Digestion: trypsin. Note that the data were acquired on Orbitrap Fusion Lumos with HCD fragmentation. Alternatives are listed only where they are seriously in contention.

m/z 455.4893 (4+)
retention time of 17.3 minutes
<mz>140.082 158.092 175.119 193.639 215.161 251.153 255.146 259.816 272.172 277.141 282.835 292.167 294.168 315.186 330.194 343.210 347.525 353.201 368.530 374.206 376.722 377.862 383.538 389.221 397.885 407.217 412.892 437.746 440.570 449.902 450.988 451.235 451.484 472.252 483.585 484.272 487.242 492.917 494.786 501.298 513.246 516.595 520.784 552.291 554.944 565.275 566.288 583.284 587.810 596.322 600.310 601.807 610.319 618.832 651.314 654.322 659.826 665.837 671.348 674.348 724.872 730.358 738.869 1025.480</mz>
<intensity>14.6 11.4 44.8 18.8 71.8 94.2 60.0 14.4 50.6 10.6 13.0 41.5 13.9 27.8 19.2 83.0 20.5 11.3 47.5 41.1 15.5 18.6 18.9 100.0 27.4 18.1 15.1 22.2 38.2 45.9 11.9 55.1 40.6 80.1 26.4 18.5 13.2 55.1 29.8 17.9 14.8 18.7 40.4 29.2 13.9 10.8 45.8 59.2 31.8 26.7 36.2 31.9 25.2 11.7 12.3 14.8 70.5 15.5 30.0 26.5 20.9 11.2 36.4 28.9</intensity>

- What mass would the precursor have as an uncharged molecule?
  1817.928 Da, which is the difference m/z − 1.00728 multiplied by 4.

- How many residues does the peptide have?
  Number of residues: 13.

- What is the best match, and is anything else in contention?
  [+229.1629]-RDHRPPC[+57.0215]AQEAPR
Confidence: very strong, 99%

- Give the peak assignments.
  b4-NH3^2 389.221; b2^2 251.153; y3 343.210; y4 472.252; y11^2 659.826; y2-NH3 255.146; y5-NH3 583.284; precursor-NH3^4 451.235; b10^3 492.917; y2 272.172; b9^3 449.902; b7-NH3^2 566.288; y1 175.119; precursor-NH3^4 M+1 451.484; b10^2 738.869; y5 600.310; b8-NH3^2 601.807; y6 671.348; b6^2 494.786; y9 1025.480; b9^2 674.348; b8^2 610.319; b5-NH3^2 437.746; b6^3 330.194; b7^3 383.538; b1^2 193.639; b11^3 516.595; b2-NH3 484.272; b8^3 407.217; b2 501.298; b9-NH3^2 665.837; y9^2 513.246; y6-NH3 654.322; int HR 294.168; y11-NH3^2 651.314; precursor-H2O^4 450.988; y1-NH3 158.092; b10-NH3^2 730.358

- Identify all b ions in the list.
  b1, b2, b6, b7, b8, b9, b10 and b11.

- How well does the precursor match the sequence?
  The computed m/z is 455.4890; the error is therefore +0.6 ppm.

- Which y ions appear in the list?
  y1, y2, y3, y4, y5, y6, y9 and y11.